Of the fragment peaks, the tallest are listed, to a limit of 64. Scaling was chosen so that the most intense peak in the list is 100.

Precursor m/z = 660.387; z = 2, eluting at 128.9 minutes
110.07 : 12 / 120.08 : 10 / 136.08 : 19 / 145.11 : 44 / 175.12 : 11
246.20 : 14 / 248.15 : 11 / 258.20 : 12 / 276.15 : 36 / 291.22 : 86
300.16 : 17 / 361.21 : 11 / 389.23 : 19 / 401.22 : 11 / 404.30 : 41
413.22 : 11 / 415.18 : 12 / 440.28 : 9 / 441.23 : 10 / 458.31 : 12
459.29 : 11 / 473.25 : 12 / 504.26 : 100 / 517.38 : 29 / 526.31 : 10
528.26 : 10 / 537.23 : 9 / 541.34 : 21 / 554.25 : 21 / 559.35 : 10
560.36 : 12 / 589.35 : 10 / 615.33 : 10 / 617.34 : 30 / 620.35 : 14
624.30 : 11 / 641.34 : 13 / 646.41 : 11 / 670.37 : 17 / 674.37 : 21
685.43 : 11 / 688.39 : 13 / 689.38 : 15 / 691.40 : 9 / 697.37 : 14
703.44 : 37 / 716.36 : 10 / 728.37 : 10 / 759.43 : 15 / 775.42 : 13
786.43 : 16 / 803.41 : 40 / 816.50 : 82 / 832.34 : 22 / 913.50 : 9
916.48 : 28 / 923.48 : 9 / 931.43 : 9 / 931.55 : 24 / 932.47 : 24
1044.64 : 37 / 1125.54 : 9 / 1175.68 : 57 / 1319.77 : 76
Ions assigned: y1+ +K[+144.1021] (291.22), y2+ +I (404.30), y3+ +L (517.38), y4+ +E (646.41), y5+ +G (703.44), y7+ +DL (931.55), y8+ +L (1044.64), b1+ +[+144.1021]-M (276.15), b2+ +L (389.23), b3+ +D (504.26), b4+ +L (617.34), b5+ +G (674.37), b6+ +E (803.41), b7+ +L (916.48), y5-H2O+ (685.43), a1+ (248.15)
Proposed sequence: [+144.1021]-MLDLGELIK[+144.1021], confident
PTMs: an iTRAQ 4-plex tag on the N-terminus and an iTRAQ 4-plex tag on K9
Molecular formula: C54[13C]6H106N12[15N]2O16S
Theoretical neutral mass: 1318.7774 Da
Backbone bonds with an ion: 8 of 8
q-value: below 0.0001
Protein: Uncharacterized protein (DN052_09735, A0A2W1K291)
Protein positions: 83-91
Species: Acidithiobacillus ferrooxidans
Observed mass: 1318.759 Da

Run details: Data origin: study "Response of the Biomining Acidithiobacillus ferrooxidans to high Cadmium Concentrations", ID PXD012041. Species: Acidithiobacillus ferrooxidans ATCC 53993. Experimental condition: strain: ATCC 53993; material: cells; itraq mix: control (114), adapted to 100 mM CdSO4 (115), 60 min shock in 75 mM CdSO4 (116). For digestion, trypsin was used. Data were collected on TripleTOF 5600.